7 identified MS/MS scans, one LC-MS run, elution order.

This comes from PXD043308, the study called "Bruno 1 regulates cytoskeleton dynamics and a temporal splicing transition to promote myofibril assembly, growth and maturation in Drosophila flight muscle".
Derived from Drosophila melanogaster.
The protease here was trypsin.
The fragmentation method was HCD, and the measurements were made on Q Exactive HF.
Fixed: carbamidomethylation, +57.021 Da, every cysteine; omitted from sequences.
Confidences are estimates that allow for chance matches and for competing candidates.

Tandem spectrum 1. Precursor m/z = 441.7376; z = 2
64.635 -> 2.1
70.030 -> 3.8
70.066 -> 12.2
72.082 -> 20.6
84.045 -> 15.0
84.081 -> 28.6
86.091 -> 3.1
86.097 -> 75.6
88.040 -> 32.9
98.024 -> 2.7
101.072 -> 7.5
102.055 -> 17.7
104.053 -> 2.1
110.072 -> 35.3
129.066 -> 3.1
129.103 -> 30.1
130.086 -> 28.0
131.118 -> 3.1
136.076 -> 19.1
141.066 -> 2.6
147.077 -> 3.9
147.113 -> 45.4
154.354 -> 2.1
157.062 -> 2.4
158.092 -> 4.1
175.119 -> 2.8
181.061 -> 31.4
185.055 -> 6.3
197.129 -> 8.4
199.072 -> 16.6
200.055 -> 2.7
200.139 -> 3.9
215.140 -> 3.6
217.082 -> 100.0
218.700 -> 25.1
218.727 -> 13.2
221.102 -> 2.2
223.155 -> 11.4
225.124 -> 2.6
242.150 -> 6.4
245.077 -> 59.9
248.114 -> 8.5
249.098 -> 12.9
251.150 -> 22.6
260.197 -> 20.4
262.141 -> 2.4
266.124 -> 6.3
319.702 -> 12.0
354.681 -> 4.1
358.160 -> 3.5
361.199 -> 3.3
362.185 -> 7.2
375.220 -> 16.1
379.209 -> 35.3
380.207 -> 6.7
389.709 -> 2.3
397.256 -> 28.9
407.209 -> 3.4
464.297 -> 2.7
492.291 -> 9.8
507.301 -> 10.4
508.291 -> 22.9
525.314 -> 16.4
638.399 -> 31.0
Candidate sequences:
* DELQHIK - 98%
Fragment assignments:
y1: 147.113
y2: 260.197
y3: 397.256
y4: 525.314
y5: 638.399
y5++: 319.702
b2: 245.077
b3: 358.160
y1-H2O: 129.103
y1-NH3: 130.086
y4-H2O: 507.301
y4-NH3: 508.291
y6-H2O++: 375.220
a1: 88.040
a2: 217.082
internal HI-CO: 223.155
internal LQ: 242.150
internal HI: 251.150
internal QH: 266.124
internal LQH: 379.209
internal LQHI: 492.291
imm E-H2O: 84.045
imm K-NH3: 84.081
imm L/I: 86.097
imm Q: 101.072
imm E: 102.055
imm H: 110.072

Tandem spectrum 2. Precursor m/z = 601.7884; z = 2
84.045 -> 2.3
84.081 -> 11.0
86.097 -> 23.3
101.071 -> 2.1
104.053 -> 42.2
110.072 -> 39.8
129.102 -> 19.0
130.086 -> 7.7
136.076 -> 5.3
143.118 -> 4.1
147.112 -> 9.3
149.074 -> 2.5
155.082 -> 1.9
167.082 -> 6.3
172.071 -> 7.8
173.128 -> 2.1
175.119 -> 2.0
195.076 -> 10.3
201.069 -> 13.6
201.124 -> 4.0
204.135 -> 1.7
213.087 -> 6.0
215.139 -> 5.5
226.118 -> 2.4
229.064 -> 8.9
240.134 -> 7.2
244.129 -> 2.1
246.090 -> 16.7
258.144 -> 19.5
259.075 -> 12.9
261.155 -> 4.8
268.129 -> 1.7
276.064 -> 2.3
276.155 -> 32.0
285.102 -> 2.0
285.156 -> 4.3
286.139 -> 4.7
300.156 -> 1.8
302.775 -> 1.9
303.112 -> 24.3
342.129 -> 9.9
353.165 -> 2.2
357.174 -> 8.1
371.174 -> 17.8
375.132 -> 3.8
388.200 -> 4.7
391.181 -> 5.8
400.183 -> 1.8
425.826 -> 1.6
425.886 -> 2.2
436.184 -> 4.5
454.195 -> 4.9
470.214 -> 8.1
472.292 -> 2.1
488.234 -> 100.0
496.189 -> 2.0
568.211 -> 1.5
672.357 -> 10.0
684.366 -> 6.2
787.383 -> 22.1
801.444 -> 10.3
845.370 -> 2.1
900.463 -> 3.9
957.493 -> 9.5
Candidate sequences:
* MNGLDAIPDEK - 99%
Fragment assignments:
y1: 147.112
y2: 276.155
y3: 391.181
y4: 488.234
y6: 672.357
y7: 787.383
y8: 900.463
y9: 957.493
b2: 246.090
b3: 303.112
y1-H2O: 129.102
y1-NH3: 130.086
y2-H2O: 258.144
b2-NH3: 229.064
b3-H2O: 285.102
internal NG: 172.071
internal PD: 213.087
internal NGL: 285.156
internal GLD: 286.139
internal LDA: 300.156
internal PDE: 342.129
internal GLDA: 357.174
internal NGLD: 400.183
imm E-H2O: 84.045
imm K-NH3: 84.081
imm L/I: 86.097
imm M: 104.053

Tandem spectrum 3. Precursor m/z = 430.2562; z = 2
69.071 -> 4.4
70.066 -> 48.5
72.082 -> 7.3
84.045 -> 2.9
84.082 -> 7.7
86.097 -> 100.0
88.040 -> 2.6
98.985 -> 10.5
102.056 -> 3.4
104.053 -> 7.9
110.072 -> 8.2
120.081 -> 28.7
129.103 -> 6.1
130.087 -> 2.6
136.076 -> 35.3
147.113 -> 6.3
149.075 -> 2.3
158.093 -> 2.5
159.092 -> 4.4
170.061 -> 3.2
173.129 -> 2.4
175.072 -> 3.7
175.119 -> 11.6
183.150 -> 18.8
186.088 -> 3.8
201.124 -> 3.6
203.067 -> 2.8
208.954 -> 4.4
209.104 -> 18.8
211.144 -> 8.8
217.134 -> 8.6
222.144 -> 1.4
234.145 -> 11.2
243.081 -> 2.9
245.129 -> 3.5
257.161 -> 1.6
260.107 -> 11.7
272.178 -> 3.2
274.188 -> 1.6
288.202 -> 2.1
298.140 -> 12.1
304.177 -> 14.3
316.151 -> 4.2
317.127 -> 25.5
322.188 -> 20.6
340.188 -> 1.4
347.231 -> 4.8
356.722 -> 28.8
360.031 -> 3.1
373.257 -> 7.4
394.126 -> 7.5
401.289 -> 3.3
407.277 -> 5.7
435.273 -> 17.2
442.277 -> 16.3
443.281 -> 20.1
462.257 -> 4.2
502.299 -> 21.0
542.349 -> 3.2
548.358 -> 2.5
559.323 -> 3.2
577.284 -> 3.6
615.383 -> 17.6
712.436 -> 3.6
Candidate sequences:
* FPLEVVR - 99%
Fragment assignments:
y1: 175.119
y2: 274.188
y3: 373.257
y4: 502.299
y5: 615.383
y6: 712.436
y6++: 356.722
b2: 245.129
y1-NH3: 158.093
y2-NH3: 257.161
a2: 217.134
internal PL-CO: 183.150
internal PL: 211.144
internal PLE: 340.188
imm P: 70.066
imm V: 72.082
imm E-H2O: 84.045
imm L/I: 86.097
imm E: 102.056
imm F: 120.081
Further peaks fit a co-eluting peptide: HALIIYDDLSK/3 at m/z 429.90, with y1 147.113, b2 209.104, y2 234.145, b3 322.188, y3 347.231, b4 435.273, y4 462.257, b5 548.358, y5 577.284

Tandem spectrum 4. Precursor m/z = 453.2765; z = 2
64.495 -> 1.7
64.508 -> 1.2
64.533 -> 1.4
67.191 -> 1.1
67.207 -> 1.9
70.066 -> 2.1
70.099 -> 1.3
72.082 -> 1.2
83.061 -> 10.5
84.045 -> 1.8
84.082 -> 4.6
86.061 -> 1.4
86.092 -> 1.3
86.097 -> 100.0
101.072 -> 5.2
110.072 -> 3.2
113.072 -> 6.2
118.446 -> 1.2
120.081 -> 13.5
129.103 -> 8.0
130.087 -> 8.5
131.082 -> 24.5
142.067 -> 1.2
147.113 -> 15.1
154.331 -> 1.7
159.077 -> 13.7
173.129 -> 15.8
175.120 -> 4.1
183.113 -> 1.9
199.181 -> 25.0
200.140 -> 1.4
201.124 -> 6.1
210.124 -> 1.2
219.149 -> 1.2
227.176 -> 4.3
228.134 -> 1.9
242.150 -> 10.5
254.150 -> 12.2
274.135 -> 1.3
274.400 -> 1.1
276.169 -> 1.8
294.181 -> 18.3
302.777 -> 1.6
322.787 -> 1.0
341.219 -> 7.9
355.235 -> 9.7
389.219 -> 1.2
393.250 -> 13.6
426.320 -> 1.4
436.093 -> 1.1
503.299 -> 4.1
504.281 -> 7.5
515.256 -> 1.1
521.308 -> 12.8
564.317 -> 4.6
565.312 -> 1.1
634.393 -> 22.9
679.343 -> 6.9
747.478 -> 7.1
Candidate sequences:
* ASLLQVFK - 99%
Fragment assignments:
y1: 147.113
y2: 294.181
y3: 393.250
y4: 521.308
y5: 634.393
y6: 747.478
b2: 159.077
y1-H2O: 129.103
y1-NH3: 130.087
y2-H2O: 276.169
y4-H2O: 503.299
y4-NH3: 504.281
b3-H2O: 254.150
a2: 131.082
internal SL-CO: 173.129
internal SL-H2O: 183.113
internal LL-CO: 199.181
internal QV-CO: 200.140
internal SL: 201.124
internal LL: 227.176
internal QV: 228.134
internal LQ: 242.150
internal LQV: 341.219
internal LLQ: 355.235
imm V: 72.082
imm Q-NH3: 84.045
imm K-NH3: 84.082
imm L/I: 86.097
imm Q: 101.072
imm F: 120.081

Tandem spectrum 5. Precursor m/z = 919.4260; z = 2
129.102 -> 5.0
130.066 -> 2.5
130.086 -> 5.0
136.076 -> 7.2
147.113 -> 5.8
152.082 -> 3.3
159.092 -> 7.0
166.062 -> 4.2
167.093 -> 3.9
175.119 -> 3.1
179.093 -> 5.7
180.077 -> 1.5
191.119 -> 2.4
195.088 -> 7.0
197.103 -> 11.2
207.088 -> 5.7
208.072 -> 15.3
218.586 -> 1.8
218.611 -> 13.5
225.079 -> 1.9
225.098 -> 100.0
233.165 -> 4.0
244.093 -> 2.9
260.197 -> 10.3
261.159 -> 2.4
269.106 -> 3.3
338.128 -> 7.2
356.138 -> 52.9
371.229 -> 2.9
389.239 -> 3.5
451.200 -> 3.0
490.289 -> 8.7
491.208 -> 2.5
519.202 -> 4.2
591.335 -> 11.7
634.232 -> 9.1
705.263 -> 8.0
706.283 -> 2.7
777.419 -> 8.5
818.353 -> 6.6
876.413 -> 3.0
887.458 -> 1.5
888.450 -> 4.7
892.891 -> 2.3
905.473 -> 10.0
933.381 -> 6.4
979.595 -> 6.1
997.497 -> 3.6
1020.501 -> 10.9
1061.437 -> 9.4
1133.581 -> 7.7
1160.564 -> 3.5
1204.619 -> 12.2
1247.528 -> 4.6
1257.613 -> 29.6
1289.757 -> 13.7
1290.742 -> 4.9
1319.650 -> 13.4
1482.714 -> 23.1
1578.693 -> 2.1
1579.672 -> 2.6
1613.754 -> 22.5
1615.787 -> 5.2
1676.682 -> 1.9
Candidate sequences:
* SHMYDALDQWTTELK - 99%
Fragment assignments:
y1: 147.113
y2: 260.197
y3: 389.239
y4: 490.289
y5: 591.335
y6: 777.419
y7: 905.473
y8: 1020.501
y9: 1133.581
y10: 1204.619
y11: 1319.650
y12: 1482.714
y13: 1613.754
b2: 225.098
b3: 356.138
b4: 519.202
b5: 634.232
b6: 705.263
b7: 818.353
b8: 933.381
b9: 1061.437
b10: 1247.528
y1-H2O: 129.102
y1-NH3: 130.086
y3-H2O: 371.229
y7-H2O: 887.458
y7-NH3: 888.450
b2-H2O: 207.088
b3-H2O: 338.128
a2: 197.103
a4: 491.208
internal DQ: 244.093
internal HM: 269.106
imm Y: 136.076
imm W: 159.092

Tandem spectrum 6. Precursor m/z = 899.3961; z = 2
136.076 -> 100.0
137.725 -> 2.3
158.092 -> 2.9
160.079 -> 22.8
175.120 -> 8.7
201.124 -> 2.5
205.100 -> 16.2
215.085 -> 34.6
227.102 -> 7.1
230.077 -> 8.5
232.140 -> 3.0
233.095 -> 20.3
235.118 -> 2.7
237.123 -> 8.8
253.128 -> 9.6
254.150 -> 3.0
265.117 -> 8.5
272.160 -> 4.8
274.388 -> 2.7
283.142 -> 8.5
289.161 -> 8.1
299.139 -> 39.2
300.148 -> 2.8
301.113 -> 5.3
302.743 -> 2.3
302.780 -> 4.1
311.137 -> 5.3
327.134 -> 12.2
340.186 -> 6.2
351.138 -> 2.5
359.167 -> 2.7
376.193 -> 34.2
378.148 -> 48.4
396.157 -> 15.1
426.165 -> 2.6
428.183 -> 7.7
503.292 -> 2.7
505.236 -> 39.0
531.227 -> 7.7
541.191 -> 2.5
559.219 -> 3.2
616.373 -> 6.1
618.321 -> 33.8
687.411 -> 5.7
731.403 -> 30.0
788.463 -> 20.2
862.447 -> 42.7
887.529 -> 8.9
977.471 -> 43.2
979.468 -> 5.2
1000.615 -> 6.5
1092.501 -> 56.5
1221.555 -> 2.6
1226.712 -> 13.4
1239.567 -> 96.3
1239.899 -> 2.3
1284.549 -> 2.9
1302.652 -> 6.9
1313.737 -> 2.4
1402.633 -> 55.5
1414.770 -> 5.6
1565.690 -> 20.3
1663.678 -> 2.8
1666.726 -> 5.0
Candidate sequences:
* MTYYFDDMLIESGGR - 99%
Fragment assignments:
y1: 175.120
y2: 232.140
y3: 289.161
y4: 376.193
y5: 505.236
y6: 618.321
y7: 731.403
y8: 862.447
y9: 977.471
y10: 1092.501
y11: 1239.567
y12: 1402.633
y13: 1565.690
y14: 1666.726
b2: 233.095
b3: 396.157
b4: 559.219
y1-NH3: 158.092
y4-NH3: 359.167
y11-H2O: 1221.555
b2-H2O: 215.085
b3-H2O: 378.148
a2: 205.100
a4: 531.227
internal TY-CO: 237.123
internal TY: 265.117
internal YF-CO: 283.142
internal YY-CO: 299.139
internal YF: 311.137
internal YY: 327.134
internal YFD: 426.165
internal TYY: 428.183
internal YFDD: 541.191
imm Y: 136.076

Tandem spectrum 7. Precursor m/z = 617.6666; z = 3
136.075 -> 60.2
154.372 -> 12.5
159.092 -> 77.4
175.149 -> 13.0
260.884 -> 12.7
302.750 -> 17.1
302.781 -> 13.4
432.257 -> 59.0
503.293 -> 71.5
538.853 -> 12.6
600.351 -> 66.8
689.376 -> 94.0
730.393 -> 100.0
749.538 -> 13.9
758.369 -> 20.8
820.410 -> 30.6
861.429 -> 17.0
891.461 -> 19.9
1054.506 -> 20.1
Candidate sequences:
* LAEVGTLIYAMWASVAR - 90%
Fragment assignments:
y4: 432.257
y5: 503.293
y6: 689.376
y7: 820.410
y8: 891.461
y9: 1054.506
imm Y: 136.075
imm W: 159.092